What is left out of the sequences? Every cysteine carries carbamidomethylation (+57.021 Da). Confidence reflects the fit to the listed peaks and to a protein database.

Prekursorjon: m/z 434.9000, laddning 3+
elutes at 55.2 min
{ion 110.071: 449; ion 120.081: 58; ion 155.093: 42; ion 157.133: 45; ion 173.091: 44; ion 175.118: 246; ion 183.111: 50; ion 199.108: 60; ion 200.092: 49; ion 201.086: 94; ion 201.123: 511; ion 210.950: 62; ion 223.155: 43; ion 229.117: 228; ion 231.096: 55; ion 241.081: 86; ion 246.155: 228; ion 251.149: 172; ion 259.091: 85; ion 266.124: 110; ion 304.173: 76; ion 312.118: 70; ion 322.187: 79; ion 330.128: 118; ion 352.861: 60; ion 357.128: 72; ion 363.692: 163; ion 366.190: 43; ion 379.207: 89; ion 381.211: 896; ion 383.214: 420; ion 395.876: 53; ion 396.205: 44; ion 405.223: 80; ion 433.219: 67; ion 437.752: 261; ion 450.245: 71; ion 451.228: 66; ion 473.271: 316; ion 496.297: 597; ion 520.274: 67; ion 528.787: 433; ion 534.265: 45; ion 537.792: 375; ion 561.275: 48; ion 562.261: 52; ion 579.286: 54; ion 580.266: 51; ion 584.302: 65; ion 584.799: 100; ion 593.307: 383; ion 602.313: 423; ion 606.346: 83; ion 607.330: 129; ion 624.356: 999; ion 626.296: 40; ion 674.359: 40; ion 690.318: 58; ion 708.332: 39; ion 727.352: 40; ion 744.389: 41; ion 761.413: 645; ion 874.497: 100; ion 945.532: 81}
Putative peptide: VEEALHQLHAR
ID confidence: 0.99
Theoretical neutral mass: 1301.6840 Da | Backbone bonds with an ion: 10 of 10 | From protein: 26S proteasome non-ATPase regulatory subunit 9 (PSMD9, O00233) | Taxon: Homo sapiens
Fragment ions:
y1	175.118
y2	246.155
y3	383.214
y4	496.297
y5	624.356
y6	761.413
y6²⁺	381.211
y7	874.497
y7²⁺	437.752
y8	945.532
y8²⁺	473.271
y9²⁺	537.792
y10²⁺	602.313
b2	229.117
y3-NH3	366.190
y5-NH3	607.330
y6-NH3	744.389
y9-H2O²⁺	528.787
y10-H2O²⁺	593.307
a2	201.123
internal EA-CO	173.091
internal EA	201.086
internal LH-CO	223.155
internal EE-CO	231.096
internal EE-H2O	241.081
internal LH	251.149
internal EE	259.091
internal HQ	266.124
internal EEA-H2O	312.118
internal ALH	322.187
internal EEA	330.128
internal LHQ	379.207
internal ALHQ	450.245
internal EALH	451.228
imm. H	110.071

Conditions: Species of origin: Homo sapiens. Acquired with HCD fragmentation.